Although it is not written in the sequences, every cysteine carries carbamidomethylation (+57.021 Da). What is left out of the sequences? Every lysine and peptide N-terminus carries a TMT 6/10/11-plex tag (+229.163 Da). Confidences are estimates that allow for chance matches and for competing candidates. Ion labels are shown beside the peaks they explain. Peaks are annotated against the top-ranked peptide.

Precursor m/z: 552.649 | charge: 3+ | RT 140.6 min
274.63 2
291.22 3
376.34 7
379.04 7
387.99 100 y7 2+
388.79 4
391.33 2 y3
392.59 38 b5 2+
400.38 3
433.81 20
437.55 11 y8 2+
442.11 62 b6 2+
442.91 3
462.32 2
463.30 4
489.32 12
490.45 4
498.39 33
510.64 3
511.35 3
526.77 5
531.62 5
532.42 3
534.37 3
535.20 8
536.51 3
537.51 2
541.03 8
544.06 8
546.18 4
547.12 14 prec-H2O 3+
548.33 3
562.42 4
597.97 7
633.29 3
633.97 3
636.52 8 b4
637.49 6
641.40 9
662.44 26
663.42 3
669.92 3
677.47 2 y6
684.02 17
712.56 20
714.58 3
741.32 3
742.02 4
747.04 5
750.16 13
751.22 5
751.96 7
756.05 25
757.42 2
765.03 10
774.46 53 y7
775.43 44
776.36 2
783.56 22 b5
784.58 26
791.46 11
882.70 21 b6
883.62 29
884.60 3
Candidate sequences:
1. VPPLFVPQGTSER (90%)
Elemental formula: C73[13C]4H123N18[15N]O21
Calculated monoisotopic mass: 1654.9245 Da
Matched intensity: 42%
Bonds covered: 5 of 12
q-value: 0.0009
Observed mass: 1654.925 Da
Order not fixed by the main ion series: V1-L4, Q8-T10, S11-R13

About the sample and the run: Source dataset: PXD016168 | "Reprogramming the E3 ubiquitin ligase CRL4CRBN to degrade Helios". The sample is from Homo sapiens. Sample conditions: run type: fraction series; strain: Jurkat; material: cells; health: T-cell acute lymphoblastic leukemia cell line; time: 4 hours; tmt channels: vehicle (DMSO) x3, ALV1 1 µM, ALV2 1 µM; fraction: 13. The peptides result from digestion with trypsin. Note that the data were acquired on Orbitrap Fusion Lumos with CID fragmentation. Fragments were measured at unit resolution, so match them within 0.5 m/z.